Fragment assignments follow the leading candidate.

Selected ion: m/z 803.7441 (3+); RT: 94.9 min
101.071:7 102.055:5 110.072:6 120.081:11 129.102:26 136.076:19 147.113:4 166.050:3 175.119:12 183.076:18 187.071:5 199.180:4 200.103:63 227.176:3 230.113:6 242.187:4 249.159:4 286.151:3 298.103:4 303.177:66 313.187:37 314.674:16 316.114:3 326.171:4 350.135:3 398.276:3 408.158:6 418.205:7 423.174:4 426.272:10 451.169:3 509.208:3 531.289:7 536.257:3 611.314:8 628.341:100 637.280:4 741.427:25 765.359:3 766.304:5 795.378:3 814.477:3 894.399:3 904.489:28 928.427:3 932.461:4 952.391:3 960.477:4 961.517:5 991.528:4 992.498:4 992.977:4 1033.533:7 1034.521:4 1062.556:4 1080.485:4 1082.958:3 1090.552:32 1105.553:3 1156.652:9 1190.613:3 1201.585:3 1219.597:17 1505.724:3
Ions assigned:
- y1 +R, 175.119
- y2 +Q, 303.177
- y3 +D, 418.205
- y4 +L, 531.289
- y5 +P, 628.341
- y5^2, 314.674
- y6 +L, 741.427
- y7 +Y, 904.489
- y8 +E, 1033.533
- y9 +G, 1090.552
- y10 +E, 1219.597
- y15^2, 928.427
- y18^2 +LIK, 1105.553
- b2 +AQ, 200.103
- b3 +L, 313.187
- b4 +I, 426.272
- b7 +KPY, 814.477
- b8 +M[Oxidation], 961.517
- b9 +T, 1062.556
- b10 +Q, 1190.613
- b13 +EGE, 1505.724
- y2-NH3, 286.151
- y5-NH3, 611.314
- y10-H2O, 1201.585
- b2-NH3, 183.076
- a4, 398.276
- internal EG, 187.071
- internal LI-CO, 199.180
- internal LI, 227.176
- internal TQ, 230.113
- internal IK, 242.187
- internal EGE-H2O, 298.103
- internal EGE, 316.114
- internal PLD, 326.171
- internal GEY, 350.135
- internal PYM[Oxidation], 408.158
- internal PYM[Oxidation]T, 509.208
- internal KPYM[Oxidation], 536.257
- internal PYM[Oxidation]TQE, 766.304
- imm. Q, 101.071
- imm. E, 102.055
- imm. Y, 136.076
Interpretation: AQLIKPYM[Oxidation]TQEGEYLPLDQR (99%)
Mods: oxidation on M8; Chemical formula: C107H169N27O34S; Calculated monoisotopic mass: 2408.2046 Da; Explained intensity: 83%; Observed mass: 2408.210 Da

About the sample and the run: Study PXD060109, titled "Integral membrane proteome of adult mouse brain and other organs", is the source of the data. The material is from Mus musculus. Recorded for this sample: genotype: wild type; material: forebrain; extract: integral membrane fraction (carbonate-extracted); time: adult. Enzyme: trypsin.